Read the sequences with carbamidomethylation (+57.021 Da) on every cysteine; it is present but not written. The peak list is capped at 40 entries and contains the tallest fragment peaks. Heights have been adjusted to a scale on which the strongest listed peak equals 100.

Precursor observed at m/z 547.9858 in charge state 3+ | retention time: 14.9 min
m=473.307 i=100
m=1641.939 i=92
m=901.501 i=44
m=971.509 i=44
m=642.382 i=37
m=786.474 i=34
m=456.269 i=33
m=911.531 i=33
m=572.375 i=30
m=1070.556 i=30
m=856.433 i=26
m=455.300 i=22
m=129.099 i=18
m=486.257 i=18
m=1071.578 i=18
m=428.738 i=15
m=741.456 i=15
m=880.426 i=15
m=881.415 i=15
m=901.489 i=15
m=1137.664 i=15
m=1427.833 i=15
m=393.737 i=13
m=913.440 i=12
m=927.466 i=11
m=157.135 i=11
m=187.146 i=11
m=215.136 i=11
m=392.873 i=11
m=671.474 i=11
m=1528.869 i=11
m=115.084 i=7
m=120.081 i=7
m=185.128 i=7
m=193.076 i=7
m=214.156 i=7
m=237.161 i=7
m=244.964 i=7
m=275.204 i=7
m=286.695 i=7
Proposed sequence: LTKIDAVDDVVPTKK
Estimated confidence: 99%
PTMs: none | Molecular formula: C73H128N18O24 | Calculated monoisotopic mass: 1640.9349 Da | Precursor error: +0.4 ppm | Explained intensity: 66% | Bonds covered: 9 of 14 | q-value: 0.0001 | Observed mass: 1640.936 Da | Residues whose order the peaks leave open: K3-A6, P12-T13
Ions assigned:
y2 +KK 275.204
y4 +PT 473.307
y4^2 237.161
y5 +V 572.375
y5^2 286.695
y7 +DV 786.474
y7^2 393.737
y8 +D 901.501
y13 1427.833
y14 +T 1528.869
b2 +LT 215.136
b6 642.382
b7 +V 741.456
b8^2 +D 428.738
b9 +D 971.509
b9^2 486.257
b10 +V 1070.556
y4-H2O 455.300
a2 187.146
p 1641.939

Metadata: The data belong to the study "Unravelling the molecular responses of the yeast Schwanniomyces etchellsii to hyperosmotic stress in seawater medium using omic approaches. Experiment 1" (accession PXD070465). Experimental condition: organism: Schwanniomyces etchellsii; strain: CECT 11406; material: yeast cells. Protease: trypsin. MS instrument: TripleTOF 6600+.